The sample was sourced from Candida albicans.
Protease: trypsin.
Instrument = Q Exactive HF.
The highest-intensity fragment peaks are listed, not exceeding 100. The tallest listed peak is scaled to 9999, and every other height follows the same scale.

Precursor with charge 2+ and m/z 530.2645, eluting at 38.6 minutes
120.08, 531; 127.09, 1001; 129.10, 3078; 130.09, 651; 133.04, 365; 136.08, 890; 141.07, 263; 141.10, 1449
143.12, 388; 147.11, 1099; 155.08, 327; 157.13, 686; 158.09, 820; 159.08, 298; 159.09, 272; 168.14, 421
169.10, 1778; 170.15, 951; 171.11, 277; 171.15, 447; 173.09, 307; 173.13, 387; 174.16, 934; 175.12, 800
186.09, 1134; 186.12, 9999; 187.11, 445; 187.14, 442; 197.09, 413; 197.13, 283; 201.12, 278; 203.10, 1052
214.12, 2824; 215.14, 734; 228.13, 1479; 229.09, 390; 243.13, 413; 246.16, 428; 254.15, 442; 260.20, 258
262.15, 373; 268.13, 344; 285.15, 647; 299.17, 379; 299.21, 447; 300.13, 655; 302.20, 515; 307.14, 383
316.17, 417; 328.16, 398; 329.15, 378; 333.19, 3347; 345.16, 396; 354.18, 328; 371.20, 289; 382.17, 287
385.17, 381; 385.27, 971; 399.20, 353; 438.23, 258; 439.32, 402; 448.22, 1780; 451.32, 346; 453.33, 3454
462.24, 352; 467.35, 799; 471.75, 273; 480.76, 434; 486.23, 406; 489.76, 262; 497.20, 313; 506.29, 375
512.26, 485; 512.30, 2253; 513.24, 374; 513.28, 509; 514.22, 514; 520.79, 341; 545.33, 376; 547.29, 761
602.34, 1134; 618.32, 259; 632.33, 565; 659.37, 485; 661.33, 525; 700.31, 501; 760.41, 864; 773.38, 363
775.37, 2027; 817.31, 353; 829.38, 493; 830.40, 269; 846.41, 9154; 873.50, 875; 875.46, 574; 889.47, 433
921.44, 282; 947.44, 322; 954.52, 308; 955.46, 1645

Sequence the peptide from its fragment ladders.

The precursor, m/z 530.2645 with charge state 2+, has neutral mass 1058.514 Da.

The y ions, taken from the C-terminus, build up from water plus a proton (19.018):
y1 147.11: +128.09 = K
y2 333.19: +186.08 = W
y3 448.22: +115.03 = D
y4 547.29: +99.07 = V
y5 661.33: +114.04 = N
y6 775.37: +114.04 = N
y7 846.41: +71.04 = A
MH+ - last y ion: 213.11 = a gap consistent with G + R, or N + V

Reading the b ions from the N-terminus, with a proton (1.007) as the start:
b2 214.12: +213.11 = a gap consistent with G + R, or N + V
b3 285.15: +71.03 = A
b4 399.20: +114.05 = N
b5 513.24: +114.04 = N

From these steps alone: [213.11 Da]ANNVDWK.

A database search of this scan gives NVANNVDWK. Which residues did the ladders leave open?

The gap of 213.11 is NV, calculated 213.111.
Its calculated mass is 1058.515 Da, and the precursor gives 1058.514.

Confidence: high
Interpreted peaks: a2 = 186.12, y7 = 846.41, y2 = 333.19, y1-H2O = 129.10, b2 = 214.12, y6 = 775.37, y3 = 448.22, int. AN = 186.09, y1 = 147.11, int. AN-CO = 158.09, y4 = 547.29, int. ANN = 300.13, y1-NH3 = 130.09, b3 = 285.15, y5 = 661.33, y7-NH3 = 829.38, y2-NH3 = 316.17, b2-NH3 = 197.09, int. NNV = 328.16, int. NN = 229.09, int. VA-CO = 143.12, int. NVD = 329.15, b5 = 513.24, b4 = 399.20, b3-NH3 = 268.13, a4 = 371.20, b4-NH3 = 382.17, int. VA = 171.11, W immonium = 159.09